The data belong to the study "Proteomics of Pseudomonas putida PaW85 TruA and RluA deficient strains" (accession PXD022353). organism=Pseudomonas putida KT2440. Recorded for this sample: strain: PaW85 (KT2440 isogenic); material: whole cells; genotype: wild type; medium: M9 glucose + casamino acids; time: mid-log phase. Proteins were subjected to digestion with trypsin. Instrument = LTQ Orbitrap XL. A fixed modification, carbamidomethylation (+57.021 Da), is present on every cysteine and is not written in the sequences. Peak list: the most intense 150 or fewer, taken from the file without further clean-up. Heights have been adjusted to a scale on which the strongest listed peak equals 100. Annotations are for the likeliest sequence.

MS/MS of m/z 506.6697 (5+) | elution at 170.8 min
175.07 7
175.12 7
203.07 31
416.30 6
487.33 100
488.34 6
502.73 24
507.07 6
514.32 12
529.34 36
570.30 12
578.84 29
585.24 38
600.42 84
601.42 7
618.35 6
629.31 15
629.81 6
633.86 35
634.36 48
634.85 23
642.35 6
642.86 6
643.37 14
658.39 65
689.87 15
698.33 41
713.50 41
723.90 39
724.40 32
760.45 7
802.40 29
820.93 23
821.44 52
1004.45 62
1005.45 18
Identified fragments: 175.07 -> a2 | 203.07 -> b2 | 416.30 -> y3 | 487.33 -> y4 | 488.34 -> y4+i | 502.73 -> b9(2+) | 514.32 -> y9(2+) | 578.84 -> y10(2+) | 600.42 -> y5 | 601.42 -> y5+i | 633.86 -> y11-H2O(2+) | 634.36 -> y11-NH3(2+) | 713.50 -> y6 | 1004.45 -> b9 | 1005.45 -> b9+i
Candidate: SDLKTESQDLQQEENALIALRK
Conf.: 90%
Error: +1.5 ppm
Share of listed intensity explained: 52%
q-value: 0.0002
Protein match: Lysine--tRNA ligase (lysS, Q88MS3)
Location: 2-23
Protein's organism: Pseudomonas putida
Measured neutral mass: 2528.312 Da
Residues whose order the peaks leave open: S1-D2, L3-D9, L10-Q12, E14-A16, L20-K22